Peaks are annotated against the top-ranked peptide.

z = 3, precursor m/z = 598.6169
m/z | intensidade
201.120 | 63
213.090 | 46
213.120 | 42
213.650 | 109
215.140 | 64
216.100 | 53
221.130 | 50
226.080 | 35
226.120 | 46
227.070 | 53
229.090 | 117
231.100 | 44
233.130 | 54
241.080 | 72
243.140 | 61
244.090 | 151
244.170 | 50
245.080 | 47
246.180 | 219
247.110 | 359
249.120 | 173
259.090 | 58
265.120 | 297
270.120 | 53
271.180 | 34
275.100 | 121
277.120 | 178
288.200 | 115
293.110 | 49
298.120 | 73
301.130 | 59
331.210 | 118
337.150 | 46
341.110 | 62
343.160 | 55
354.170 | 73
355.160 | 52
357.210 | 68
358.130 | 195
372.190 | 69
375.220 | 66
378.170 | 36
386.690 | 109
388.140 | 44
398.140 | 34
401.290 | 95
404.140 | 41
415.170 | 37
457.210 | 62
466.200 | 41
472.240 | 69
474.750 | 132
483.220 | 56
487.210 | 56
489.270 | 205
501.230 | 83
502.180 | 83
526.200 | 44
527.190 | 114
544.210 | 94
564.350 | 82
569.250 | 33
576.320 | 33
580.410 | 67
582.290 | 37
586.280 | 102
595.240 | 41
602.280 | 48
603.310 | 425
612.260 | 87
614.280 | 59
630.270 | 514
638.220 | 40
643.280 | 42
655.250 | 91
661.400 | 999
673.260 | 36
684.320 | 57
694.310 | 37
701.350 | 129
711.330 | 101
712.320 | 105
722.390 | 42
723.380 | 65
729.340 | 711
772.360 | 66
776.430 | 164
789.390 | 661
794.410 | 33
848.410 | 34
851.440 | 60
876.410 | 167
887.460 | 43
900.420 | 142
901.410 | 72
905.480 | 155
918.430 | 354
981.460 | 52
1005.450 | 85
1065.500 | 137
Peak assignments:
mz,ion
246.180,y2
375.220,y3
489.270,y4
603.310,y5
789.390,y6
918.430,y7
1065.500,y8
372.190,b3
501.230,b4
630.270,b5
729.340,b6
876.410,b7
1005.450,b8
357.210,y3-H2O
472.240,y4-NH3
586.280,y5-NH3
772.360,y6-NH3
900.420,y7-H2O
901.410,y7-NH3
226.120,b2-NH3
355.160,b3-NH3
483.220,b4-H2O
612.260,b5-H2O
711.330,b6-H2O
712.320,b6-NH3
602.280,a5
701.350,a6
848.410,a7
241.080,internal EE-H2O
259.090,internal EE
277.120,internal FE
301.130,internal WN
343.160,internal NEV
415.170,internal WNN
502.180,internal NEEE
Call: KNEEEVFEWNNEVK (confident)
Modifications: none | Elemental formula: C79H116N20O28 | Share of listed intensity explained: 48% | Cleavages seen: 10 of 13 | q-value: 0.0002 | Protein match: Alpha-aminoadipic semialdehyde dehydrogenase (Aldh7a1, Q64057) | Residues: 439-452

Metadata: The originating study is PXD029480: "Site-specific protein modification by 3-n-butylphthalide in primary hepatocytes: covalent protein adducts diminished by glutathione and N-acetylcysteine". The biological source of the sample is Rattus norvegicus. The proteins were cleaved with trypsin. For these measurements the instrument was Q Exactive HF-X.